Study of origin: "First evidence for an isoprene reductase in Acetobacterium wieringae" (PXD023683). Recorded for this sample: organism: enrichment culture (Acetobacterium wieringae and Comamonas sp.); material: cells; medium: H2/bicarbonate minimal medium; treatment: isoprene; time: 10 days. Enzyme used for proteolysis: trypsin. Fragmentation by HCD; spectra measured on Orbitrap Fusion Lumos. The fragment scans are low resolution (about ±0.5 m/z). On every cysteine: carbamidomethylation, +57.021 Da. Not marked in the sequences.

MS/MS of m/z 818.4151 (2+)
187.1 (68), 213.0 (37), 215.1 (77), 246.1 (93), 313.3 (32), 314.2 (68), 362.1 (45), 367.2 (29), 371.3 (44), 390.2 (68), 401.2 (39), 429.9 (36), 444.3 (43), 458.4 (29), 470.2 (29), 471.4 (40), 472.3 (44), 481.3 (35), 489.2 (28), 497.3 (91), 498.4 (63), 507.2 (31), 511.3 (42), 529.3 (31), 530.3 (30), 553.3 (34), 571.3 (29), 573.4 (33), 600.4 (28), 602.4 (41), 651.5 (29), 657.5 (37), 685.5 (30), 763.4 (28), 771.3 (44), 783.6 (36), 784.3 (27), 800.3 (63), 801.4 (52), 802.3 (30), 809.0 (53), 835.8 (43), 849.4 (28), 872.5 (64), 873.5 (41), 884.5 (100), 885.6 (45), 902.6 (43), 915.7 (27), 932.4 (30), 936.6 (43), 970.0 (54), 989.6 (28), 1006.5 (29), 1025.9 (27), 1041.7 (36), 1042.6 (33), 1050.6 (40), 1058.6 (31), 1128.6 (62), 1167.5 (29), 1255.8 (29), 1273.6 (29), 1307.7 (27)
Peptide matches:
#1 TIVASGQGSTPEYVLN: very strong, 99%
Modifications: none
Formula: C71H114N18O26
Calculated mass: 1634.8152 Da
Matched intensity: 31%
Neutral mass: 1634.816 Da
Peptide ends: one end was not made by the enzyme
Residues the ladder does not order: T1-I2, A4-S5, G8-T10, P11-E12, Y13-V14, L15-N16
Fragment matches: 884.5 -> b10-H2O | 246.1 -> y2 | 215.1 -> b2 | 314.2 -> b3 | 187.1 -> a2 | 1128.6 -> b12 | 885.6 -> b10-H2O 13C | 472.3 -> b5 | 444.3 -> a5 | 902.6 -> b10 | 511.3 -> b6-H2O | 657.5 -> b7 | 529.3 -> b6 | 1273.6 -> b13-H2O | 367.2 -> b4-H2O | 784.3 -> b9-NH3